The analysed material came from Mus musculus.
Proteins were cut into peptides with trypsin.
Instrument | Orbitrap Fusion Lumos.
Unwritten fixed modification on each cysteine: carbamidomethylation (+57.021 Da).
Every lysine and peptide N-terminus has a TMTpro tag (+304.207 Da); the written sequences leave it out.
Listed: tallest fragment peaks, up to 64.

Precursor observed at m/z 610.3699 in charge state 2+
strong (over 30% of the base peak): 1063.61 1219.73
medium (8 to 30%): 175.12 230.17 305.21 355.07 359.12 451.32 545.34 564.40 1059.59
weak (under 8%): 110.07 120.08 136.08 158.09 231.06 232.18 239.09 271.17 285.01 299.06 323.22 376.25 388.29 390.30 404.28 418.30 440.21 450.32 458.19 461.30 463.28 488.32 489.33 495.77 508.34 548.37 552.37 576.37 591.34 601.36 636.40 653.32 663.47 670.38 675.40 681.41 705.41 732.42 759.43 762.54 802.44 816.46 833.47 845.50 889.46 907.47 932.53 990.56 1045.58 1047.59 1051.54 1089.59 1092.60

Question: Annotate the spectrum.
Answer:
m/z 158.09: y1-NH3
m/z 175.12: y1
m/z 271.17: y2-NH3
m/z 305.21: intact tag
m/z 390.30: a1
m/z 418.30: b1
m/z 488.32: y4
m/z 489.33: b2
m/z 545.34: y5
m/z 601.36: precursor-H2O++
m/z 675.40: b4
m/z 732.42: b5
m/z 802.44: y8
m/z 833.47: b6
m/z 932.53: b7
m/z 1219.73: precursor

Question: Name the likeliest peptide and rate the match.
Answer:
- LAADGTVLR, 99%

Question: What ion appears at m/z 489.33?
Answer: m/z 489.33 is identified as b2, representing the first 2 residues (LA), charge 1+.